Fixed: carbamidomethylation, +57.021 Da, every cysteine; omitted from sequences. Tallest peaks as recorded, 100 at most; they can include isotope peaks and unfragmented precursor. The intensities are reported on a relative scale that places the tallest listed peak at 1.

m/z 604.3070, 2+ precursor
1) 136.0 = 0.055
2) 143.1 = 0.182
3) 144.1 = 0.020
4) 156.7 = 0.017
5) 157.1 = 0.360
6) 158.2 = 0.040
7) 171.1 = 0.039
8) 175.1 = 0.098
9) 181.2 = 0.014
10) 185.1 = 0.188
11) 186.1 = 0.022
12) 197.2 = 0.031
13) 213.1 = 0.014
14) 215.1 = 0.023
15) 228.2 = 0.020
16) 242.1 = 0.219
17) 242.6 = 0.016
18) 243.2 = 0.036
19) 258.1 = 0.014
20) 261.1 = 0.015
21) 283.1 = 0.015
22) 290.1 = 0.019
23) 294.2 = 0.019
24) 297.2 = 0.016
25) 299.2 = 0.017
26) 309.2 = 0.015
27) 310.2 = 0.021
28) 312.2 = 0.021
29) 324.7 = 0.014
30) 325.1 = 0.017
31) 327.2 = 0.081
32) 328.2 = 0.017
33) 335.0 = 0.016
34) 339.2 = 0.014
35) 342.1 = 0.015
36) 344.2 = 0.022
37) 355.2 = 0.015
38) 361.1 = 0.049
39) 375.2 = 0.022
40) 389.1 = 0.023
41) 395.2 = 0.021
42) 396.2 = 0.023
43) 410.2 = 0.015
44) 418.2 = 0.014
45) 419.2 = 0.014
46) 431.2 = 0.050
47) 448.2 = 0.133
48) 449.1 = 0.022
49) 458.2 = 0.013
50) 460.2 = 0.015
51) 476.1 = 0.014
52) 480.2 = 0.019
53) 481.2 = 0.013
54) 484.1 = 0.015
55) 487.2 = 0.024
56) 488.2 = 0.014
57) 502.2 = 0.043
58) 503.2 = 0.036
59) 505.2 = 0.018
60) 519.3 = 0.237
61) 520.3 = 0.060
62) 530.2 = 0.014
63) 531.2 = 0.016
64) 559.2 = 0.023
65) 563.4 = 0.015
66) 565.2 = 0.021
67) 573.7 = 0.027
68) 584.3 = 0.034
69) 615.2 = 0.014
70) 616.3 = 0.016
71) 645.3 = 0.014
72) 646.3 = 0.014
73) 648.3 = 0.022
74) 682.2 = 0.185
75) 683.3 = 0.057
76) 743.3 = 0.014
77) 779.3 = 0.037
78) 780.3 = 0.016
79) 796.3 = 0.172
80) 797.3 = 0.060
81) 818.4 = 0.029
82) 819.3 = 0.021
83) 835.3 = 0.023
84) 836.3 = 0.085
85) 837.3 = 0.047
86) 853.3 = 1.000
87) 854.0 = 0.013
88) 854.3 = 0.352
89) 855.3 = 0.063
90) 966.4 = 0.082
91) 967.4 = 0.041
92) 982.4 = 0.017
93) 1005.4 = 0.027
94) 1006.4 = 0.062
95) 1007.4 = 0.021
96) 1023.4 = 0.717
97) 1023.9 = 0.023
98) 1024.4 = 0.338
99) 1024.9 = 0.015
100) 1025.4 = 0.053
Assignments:
* 136.0 = Y immonium
* 157.1 = a2 or y1-H2O
* 175.1 = y1
* 185.1 = b2
* 242.1 = b3
* 327.2 = a4
* 344.2 = y3-NH3
* 361.1 = y3
* 431.2 = y4-NH3
* 448.2 = y4
* 449.1 = y4 isotope
* 502.2 = y5-NH3
* 519.3 = y5
* 520.3 = y5 isotope
* 682.2 = y6
* 683.3 = y6 isotope
* 779.3 = y7-NH3
* 780.3 = y7-NH3 isotope
* 796.3 = y7
* 797.3 = y7 isotope
* 835.3 = y8-H2O
* 836.3 = y8-NH3
* 837.3 = y8-NH3 isotope
* 853.3 = y8
* 966.4 = y9
* 967.4 = y9 isotope
* 1006.4 = y10-NH3
* 1007.4 = y10-NH3 isotope
* 1023.4 = y10
Proposed peptide: AIGIGNYASGER, probability 0.99
Modified residues: none; Chemical formula: C51H82N16O18; Precursor mass error: +0.1 ppm; Cleavages seen: 9 of 11; Protein match: AhpC/TSA antioxidant enzyme (Tery_4161, Q10X57); Protein positions: 69-80; Taxon: Trichodesmium erythraeum; Precursor neutral mass: 1206.599 Da

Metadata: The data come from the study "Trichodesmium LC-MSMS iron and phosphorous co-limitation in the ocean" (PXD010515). The sample comes from Trichodesmium erythraeum IMS101. Digestion protease: trypsin. The instrument used was Orbitrap Fusion. Fragments were measured at unit resolution, so match them within 0.5 m/z.